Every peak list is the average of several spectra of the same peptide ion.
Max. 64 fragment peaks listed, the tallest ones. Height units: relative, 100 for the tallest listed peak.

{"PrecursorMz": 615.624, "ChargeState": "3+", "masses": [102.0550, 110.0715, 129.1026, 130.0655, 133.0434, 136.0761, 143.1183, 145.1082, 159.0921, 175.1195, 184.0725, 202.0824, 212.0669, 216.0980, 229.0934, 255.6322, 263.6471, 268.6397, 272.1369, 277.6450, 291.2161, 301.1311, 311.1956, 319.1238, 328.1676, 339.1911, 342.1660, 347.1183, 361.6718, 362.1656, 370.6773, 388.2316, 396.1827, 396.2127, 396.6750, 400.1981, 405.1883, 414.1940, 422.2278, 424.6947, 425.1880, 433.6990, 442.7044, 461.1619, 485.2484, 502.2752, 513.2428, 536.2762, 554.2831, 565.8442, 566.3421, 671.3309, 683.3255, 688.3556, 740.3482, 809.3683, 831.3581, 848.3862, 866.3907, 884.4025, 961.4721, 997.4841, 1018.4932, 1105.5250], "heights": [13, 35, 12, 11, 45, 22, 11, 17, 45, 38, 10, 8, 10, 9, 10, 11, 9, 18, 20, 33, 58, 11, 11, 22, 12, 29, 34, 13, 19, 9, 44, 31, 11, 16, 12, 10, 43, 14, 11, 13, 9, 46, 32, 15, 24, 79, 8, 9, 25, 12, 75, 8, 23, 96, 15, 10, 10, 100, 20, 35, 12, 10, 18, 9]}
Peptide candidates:
- [iTRAQ4plex]-GHTNEGSGLC[Carbamidomethyl]WNVNR, probability 0.99
Calculated mass: 1843.8506 Da
Bond coverage: 11 of 14
Residues whose order the peaks leave open: G1-H2, T3-N4, V13-N14
Assignments:
102.0550  imm E
110.0715  imm H
133.0434  imm C(cam)
145.1082  intact tag
159.0921  imm W
175.1195  y1
184.0725  int GSG-H2O
202.0824  int GSG
216.0980  int TN
268.6397  b4-H2O 2+
272.1369  y2-NH3
277.6450  b4 2+
301.1311  int WN
311.1956  a2
319.1238  int C[Carbamidomethyl]W-CO
328.1676  int NVN
339.1911  b2
342.1660  b5 2+
347.1183  int C[Carbamidomethyl]W
361.6718  b6-H2O 2+
362.1656  b6-NH3 2+
370.6773  b6 2+
388.2316  y3
400.1981  int WNV
405.1883  b7-H2O 2+
414.1940  b7 2+
422.2278  b3-H2O
424.6947  y6 2+
433.6990  b8-H2O 2+
442.7044  b8 2+
461.1619  int C[Carbamidomethyl]WN
485.2484  y4-NH3
502.2752  y4
536.2762  b4-H2O
554.2831  b4
671.3309  y5-NH3
683.3255  b5
688.3556  y5
740.3482  b6
809.3683  b7-H2O
831.3581  y6-NH3
848.3862  y6
866.3907  b8-H2O
884.4025  b8
961.4721  y7
997.4841  b9
1018.4932  y8
1105.5250  y9

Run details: In terms of species, the sample is from Plasmodium falciparum. For these spectra the fragmentation method was HCD.